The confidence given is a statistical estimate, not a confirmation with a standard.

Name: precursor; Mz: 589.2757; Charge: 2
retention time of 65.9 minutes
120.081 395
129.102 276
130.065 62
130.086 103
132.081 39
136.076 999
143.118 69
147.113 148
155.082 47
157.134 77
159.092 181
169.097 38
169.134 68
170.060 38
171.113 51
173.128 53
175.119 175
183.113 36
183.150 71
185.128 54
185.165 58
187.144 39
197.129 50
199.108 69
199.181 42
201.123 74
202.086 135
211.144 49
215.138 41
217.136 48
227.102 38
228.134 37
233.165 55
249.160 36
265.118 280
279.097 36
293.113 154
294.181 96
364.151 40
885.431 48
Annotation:
ion	m/z
y1	147.113
y2	294.181
y7	885.431
b2	293.113
b3	364.151
y1-H2O	129.102
y1-NH3	130.086
a2	265.118
AL-CO internal	157.134
AL internal	185.128
YD internal	279.097
F immonium	120.081
Y immonium	136.076
Candidate sequences:
1. YEALYDEFK: fairly confident, 95%
PTMs: none | Chemical formula: C56H76N10O18 | Theoretical neutral mass: 1176.5339 Da | Precursor mass error: +2.5 ppm | Explained intensity: 61% | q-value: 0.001

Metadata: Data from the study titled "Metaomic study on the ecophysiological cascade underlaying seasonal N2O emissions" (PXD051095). Bead-beating in TEAB/NaDOC/B-PER, TCA precipitation, urea, DTT/IAA, trypsin digestion, HLB SPE; nanoLC C18 150-min gradient on Q Exactive Plus, DDA top10 HCD. Sample conditions: organism: wastewater treatment plant microbial community; extract: total protein, tryptic peptides. Proteins were proteolysed with trypsin. MS2 spectra: HCD, acquired on Q Exactive Plus.